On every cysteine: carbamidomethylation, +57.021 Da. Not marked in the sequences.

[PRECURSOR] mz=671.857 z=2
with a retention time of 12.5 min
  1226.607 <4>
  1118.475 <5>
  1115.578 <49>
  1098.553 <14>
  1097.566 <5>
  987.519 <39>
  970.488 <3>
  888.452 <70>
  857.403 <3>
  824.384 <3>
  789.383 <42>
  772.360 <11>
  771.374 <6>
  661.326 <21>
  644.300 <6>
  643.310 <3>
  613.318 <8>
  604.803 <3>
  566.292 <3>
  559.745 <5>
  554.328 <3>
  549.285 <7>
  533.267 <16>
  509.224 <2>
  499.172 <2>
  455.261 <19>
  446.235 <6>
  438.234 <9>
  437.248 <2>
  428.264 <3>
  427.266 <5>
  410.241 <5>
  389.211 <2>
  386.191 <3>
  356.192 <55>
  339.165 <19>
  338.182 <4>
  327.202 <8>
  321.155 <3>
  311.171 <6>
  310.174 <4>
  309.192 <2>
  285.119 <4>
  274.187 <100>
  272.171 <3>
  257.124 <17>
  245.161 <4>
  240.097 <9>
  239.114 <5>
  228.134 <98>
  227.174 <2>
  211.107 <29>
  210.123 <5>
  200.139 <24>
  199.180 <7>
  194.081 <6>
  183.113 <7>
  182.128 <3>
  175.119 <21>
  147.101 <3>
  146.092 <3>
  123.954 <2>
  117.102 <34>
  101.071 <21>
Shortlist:
  VQQVVQQSGDVR (99%)
Chemical formula: C55H95N19O20
Explained intensity: 84%
Backbone bonds with an ion: 10 of 11
Organism: Chlamydomonas reinhardtii
Residues the ladder does not order: V1-Q2
Annotation:
274.187 → y2+
228.134 → b2+
888.452 → y8+
356.192 → b3+
1115.578 → y10+
789.383 → y7+
987.519 → y9+
211.107 → b2-NH3+
200.139 → a2+
661.326 → y6+
101.071 → Imm-Q
175.119 → y1+
339.165 → b3-NH3+
455.261 → b4+
257.124 → int(QQ)
533.267 → y5+
1098.553 → y10-NH3+
772.360 → y7-NH3+
438.234 → b4-NH3+
327.202 → int(QVV)
613.318 → y11-H2O++
549.285 → y10-H2O++
446.235 → y4+
771.374 → y7-H2O+
644.300 → y6-NH3+
1097.566 → y10-H2O+
210.123 → b2-H2O+
427.266 → a4+
1226.607 → y11-NH3+
338.182 → b3-H2O+
386.191 → y7-H2O++
970.488 → y9-NH3+
554.328 → b5+
643.310 → y6-H2O+
389.211 → y3+
437.248 → b4-H2O+

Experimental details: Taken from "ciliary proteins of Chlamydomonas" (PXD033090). Material from Chlamydomonas reinhardtii was analysed. The peptides result from digestion with trypsin. Which instrument and fragmentation? Q Exactive HF and HCD.